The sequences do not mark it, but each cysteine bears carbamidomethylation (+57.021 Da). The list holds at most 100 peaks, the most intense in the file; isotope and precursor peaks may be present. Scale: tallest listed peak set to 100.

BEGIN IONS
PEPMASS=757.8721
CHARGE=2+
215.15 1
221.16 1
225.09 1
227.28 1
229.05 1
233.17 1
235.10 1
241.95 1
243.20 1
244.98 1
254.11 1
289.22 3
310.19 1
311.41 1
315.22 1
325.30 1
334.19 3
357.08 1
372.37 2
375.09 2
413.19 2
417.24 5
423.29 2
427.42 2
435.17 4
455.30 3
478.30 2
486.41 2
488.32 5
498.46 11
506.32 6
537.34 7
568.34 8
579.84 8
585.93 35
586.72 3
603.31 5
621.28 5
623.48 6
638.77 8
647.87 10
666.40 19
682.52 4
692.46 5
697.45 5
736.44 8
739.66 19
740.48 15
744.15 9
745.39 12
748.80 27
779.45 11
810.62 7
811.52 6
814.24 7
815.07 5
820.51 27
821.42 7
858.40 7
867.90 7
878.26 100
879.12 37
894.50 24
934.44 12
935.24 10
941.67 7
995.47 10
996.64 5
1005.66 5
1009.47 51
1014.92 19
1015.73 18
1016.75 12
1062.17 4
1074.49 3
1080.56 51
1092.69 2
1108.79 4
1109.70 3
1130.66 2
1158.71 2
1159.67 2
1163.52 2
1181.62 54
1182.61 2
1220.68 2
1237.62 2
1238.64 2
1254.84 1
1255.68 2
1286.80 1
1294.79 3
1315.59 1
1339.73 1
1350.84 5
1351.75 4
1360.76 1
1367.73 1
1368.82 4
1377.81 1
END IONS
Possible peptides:
  YGLTADDIENYLK (confidence 0.99)
Molecular formula: C68H103N15O24 | Calculated monoisotopic mass: 1513.7300 Da | Share of listed intensity explained: 38% | Bond coverage: 10 of 12 | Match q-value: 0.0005 | Species: Staphylococcus aureus | Observed mass: 1513.730 Da
Interpreted peaks: 1181.62 [y10] | 1009.47 [y8] | 1080.56 [y9] | 748.80 [precursor-H2O^2] | 894.50 [y7] | 666.40 [y5] | 779.45 [y6] | 647.87 [y11^2] | 638.77 [y11-H2O^2] | 736.44 [b7] | 537.34 [y4] | 506.32 [b5] | 417.24 [b4-H2O] | 621.28 [b6] | 603.31 [b6-H2O] | 488.32 [b5-H2O] | 435.17 [b4] | 1294.79 [y11] | 1074.49 [b10-H2O] | 334.19 [b3] | 423.29 [y3] | 478.30 [a5] | 1255.68 [b11] | 1238.64 [b11-NH3] | 1182.61 [y10 iso1]

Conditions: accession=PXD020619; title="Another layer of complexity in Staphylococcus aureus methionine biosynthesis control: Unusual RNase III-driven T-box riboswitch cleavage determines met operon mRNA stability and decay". The sample was sourced from Staphylococcus aureus subsp. aureus str. Newman. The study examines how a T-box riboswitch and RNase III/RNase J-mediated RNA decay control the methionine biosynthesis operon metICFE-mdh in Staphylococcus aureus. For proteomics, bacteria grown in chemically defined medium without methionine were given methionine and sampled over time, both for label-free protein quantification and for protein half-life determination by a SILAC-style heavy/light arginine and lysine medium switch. Sample conditions: strain: Newman; material: cells; medium: chemically defined medium without methionine; treatment: methionine addition after methionine deprivation; dose: 10 mM methionine. The proteins had been digested by trypsin. The fragment scans are low resolution (about ±0.5 m/z).